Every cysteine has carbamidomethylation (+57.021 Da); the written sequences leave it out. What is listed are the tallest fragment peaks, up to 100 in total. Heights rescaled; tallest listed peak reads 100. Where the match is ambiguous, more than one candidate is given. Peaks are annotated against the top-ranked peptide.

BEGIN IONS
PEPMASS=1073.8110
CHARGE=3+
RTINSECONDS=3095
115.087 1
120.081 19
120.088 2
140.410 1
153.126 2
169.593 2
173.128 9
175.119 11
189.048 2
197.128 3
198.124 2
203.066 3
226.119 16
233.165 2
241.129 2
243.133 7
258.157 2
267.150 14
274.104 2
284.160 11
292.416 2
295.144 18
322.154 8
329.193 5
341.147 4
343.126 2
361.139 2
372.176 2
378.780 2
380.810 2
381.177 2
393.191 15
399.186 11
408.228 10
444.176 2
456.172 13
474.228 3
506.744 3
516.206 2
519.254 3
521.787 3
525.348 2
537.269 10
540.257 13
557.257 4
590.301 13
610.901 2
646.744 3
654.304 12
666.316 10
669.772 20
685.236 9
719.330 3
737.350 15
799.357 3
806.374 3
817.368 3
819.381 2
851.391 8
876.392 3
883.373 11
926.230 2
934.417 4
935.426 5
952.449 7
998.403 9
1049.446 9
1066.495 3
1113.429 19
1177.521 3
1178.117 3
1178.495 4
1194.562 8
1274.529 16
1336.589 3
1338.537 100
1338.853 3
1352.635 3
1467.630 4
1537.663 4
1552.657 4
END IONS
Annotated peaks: immonium F = 120.081, y(1) = 175.119, internal-PQ-CO = 198.124, internal-DS = 203.066, internal-PQ = 226.119, internal-LE = 243.133, y(2)-CH4SO = 258.157, a(2) = 267.150, internal-SAD = 274.104, b(2) = 295.144, y(2) = 322.154, y(3)-CH4SO = 329.193, internal-PQD = 341.147, internal-LEE = 372.176, y(3) = 393.191, b(3) = 408.228, internal-PQDD = 456.172, b(4)-H2O = 519.254, b(4) = 537.269, y(4) = 540.257, y(5)-CH4SO = 590.301, y(5) = 654.304, b(5) = 666.316, y(11)^2+ = 669.772, b(6)-H2O = 719.330, b(6) = 737.350, b(7) = 851.391, y(7) = 883.373, y(16)^2+ = 934.417, b(8)-NH3 = 935.426, b(8) = 952.449, y(8) = 998.403, b(9)-NH3 = 1049.446, b(9) = 1066.495, y(9) = 1113.429, b(10)-NH3 = 1177.521, b(10) = 1194.562, y(11) = 1338.537, b(13) = 1467.630, b(14)-NH3 = 1537.663, y(13) = 1552.657
Proposed sequence: FFLEEANTNQSADSITLPQDDNDNFAM[Oxidation]R (0.99)
Modifications: oxidation on M27 | Chemical formula: C136H203N37O52S | Calculated monoisotopic mass: 3218.4099 Da | Intensity explained: 76% | Backbone bonds with an ion: 21 of 27 | Organism: Homo sapiens | Residues the ladder does not order: S11-A12, S14-I15, T16-L17, P18-Q19, N22-D23

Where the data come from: Taxonomy: Homo sapiens. Peptides were produced with trypsin as the protease. Acquired with HCD fragmentation.